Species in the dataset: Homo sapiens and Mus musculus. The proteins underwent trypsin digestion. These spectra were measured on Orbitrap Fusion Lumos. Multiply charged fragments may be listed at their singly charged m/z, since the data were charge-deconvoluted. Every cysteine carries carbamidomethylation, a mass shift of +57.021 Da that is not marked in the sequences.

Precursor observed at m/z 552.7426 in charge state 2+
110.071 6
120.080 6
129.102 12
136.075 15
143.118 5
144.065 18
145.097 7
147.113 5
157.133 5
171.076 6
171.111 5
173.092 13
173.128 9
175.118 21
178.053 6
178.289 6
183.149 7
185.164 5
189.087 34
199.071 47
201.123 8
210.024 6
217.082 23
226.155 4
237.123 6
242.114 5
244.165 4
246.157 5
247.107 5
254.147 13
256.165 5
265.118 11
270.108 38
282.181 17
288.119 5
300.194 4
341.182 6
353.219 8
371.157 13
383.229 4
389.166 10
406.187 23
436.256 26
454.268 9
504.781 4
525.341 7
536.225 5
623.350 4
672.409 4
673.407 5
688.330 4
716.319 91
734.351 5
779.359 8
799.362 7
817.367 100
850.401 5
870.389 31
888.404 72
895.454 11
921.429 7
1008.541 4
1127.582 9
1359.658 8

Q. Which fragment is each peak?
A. y1 +R (175.118); y2 +A (246.157); y3 +C (406.187); y5 +YF (716.319); y6 +T (817.367); y7 +A (888.404); b2 +DT (217.082); b3 +A (288.119); b4 +T (389.166); y4-NH3 (536.225); y6-H2O (799.362); y7-H2O (870.389); b2-H2O (199.071); b3-H2O (270.108); b4-H2O (371.157); a2 (189.087); int(TA-CO) (145.097); int(TA) (173.092); int(TY-CO) (237.123); int(TY-H2O) (247.107); int(TY) (265.118); imm. F (120.080); imm. Y (136.075)

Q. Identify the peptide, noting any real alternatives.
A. DTATYFCAR, probability 0.99